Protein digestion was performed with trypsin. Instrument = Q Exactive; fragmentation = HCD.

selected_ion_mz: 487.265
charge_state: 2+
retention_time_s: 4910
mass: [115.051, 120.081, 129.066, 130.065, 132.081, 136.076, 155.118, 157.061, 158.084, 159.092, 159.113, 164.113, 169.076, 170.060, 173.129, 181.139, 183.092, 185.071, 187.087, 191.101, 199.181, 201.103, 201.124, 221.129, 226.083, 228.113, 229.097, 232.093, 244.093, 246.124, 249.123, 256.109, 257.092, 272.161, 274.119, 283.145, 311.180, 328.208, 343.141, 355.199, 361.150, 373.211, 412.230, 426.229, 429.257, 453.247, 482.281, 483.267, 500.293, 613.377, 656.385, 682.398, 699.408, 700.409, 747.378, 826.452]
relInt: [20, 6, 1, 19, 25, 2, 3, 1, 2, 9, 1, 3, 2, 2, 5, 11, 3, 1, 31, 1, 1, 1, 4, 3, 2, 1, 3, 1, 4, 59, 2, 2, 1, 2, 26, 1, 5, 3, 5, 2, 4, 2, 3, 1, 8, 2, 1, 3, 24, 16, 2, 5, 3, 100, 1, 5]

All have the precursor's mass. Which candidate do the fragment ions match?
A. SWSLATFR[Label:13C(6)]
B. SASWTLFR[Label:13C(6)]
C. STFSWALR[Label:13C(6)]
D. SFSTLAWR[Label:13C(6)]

A
How many b and y ions does each candidate match? 8 for A, 2 for B, 1 for C and 1 for D.

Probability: 99%
Labelled peaks: 700.409 y_6; 246.124 a_2; 274.119 b_2; 500.293 y_4; 613.377 y_5; 181.139 y_1; 159.092 Imm-W; 429.257 y_3; 120.081 Imm-F; 173.129 SL-CO internal; 311.180 y_2-NH3; 682.398 y_6-H2O; 343.141 b_3-H2O; 201.124 SL internal; 361.150 b_3; 412.230 y_3-NH3; 164.113 y_1-NH3; 328.208 y_2; 221.129 TF-CO internal; 483.267 y_4-NH3; 249.123 TF internal; 272.161 SLA internal; 256.109 b_2-H2O; 373.211 SLAT internal; 482.281 y_4-H2O